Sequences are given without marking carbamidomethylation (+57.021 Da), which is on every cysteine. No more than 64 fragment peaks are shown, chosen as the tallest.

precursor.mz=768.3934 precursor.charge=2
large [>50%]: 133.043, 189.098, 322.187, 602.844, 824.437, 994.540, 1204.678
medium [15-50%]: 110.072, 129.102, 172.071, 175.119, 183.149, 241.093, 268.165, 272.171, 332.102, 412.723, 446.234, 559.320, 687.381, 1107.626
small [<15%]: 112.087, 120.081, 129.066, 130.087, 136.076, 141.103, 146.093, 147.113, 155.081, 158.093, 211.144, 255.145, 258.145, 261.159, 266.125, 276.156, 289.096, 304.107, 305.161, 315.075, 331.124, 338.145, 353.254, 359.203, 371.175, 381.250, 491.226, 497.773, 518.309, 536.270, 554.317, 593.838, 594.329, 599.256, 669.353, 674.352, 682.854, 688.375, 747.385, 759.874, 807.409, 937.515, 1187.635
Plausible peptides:
1. [Carbamyl]-GACPLGLHQLSSPR	secure
Mods: carbamylation on the N-terminus; Calculated monoisotopic mass: 1534.7674 Da; Precursor mass error: +3.1 ppm; Bond coverage: 12 of 13; Taxon: Homo sapiens; Observed mass: 1534.772 Da
Ion assignments: 110.072 is immonium H; 112.087 is immonium R-NH3; 133.043 is immonium C(cam); 158.093 is y_1-NH3; 172.071 is b_2; 175.119 is y_1; 183.149 is int(PL-CO); 211.144 is int(PL); 255.145 is y_2-NH3; 266.125 is int(HQ); 268.165 is int(PLG); 272.171 is y_2; 304.107 is a_3; 332.102 is b_3; 359.203 is y_3; 371.175 is int(CPL); 381.250 is int(PLGL); 412.723 is y_7++; 446.234 is y_4; 497.773 is y_9++; 518.309 is int(PLGLH); 554.317 is y_10++; 559.320 is y_5; 593.838 is y_11-H2O++; 594.329 is y_11-NH3++; 599.256 is b_6; 602.844 is y_11++; 674.352 is y_12-NH3++; 682.854 is y_12++; 687.381 is y_6; 759.874 is prec-NH3++; 807.409 is y_7-NH3; 824.437 is y_7; 937.515 is y_8; 994.540 is y_9; 1107.626 is y_10; 1204.678 is y_11

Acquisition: The sample under study is from Homo sapiens. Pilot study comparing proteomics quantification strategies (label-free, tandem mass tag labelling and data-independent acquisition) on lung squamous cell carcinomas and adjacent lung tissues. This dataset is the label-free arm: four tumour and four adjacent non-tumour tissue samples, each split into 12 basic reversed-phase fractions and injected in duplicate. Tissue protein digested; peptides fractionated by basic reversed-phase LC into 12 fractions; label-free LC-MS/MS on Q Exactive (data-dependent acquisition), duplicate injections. The sample: material: lung tissue; clinical group: lung squamous cell carcinoma tumor; method: label-free LC-MS/MS, Q Exactive, basic reversed-phase fractionation; fraction: bRPLC fraction 12. For digestion, trypsin was used. Fragmentation was done with HCD.